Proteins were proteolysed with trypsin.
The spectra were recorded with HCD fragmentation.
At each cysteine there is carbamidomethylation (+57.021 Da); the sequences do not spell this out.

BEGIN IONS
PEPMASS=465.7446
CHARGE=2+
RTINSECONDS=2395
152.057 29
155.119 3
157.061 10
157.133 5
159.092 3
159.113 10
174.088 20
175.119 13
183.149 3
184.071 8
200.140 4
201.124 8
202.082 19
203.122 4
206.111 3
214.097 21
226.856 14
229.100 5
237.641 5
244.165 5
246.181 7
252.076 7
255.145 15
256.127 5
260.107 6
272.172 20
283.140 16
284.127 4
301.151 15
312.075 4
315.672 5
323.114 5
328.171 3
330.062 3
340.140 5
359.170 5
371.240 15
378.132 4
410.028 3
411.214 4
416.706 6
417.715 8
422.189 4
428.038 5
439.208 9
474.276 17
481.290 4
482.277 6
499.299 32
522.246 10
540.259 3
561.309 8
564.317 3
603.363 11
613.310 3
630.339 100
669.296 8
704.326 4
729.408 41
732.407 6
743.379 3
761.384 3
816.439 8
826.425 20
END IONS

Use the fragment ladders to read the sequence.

With a charge of 2+, the precursor at m/z 465.7446 amounts to 929.475 Da as a neutral molecule.

The y ladder begins at 19.018 (water plus a proton) and is read from the C-terminus:
y1 175.119: +156.101 = R
y2 272.172: +97.053 = P
y3 371.240: +99.068 = V
y4 499.299: +128.059 = Q
y5 630.339: +131.040 = M
y6 729.408: +99.069 = V
y7 816.439: +87.031 = S
From the end of the y ladder to the whole peptide (MH+): 114.04 = N

For the b series, read from the N-terminus and start from a proton (1.007):
b2 202.082: +201.075 = a gap that could be N + S
b3 301.151: +99.069 = V

Spectrum assigned to NSVMQVPR (calc. 929.475 Da).

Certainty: very high
Peak labels: 174.088: a2; 175.119: y1; 184.071: b2-H2O; 202.082: b2; 255.145: y2-NH3; 260.107: MQ internal; 272.172: y2; 283.140: b3-H2O; 284.127: b3-NH3; 301.151: b3; 315.672: y5^2; 371.240: y3; 481.290: y4-H2O; 482.277: y4-NH3; 499.299: y4; 613.310: y5-NH3; 630.339: y5; 729.408: y6; 816.439: y7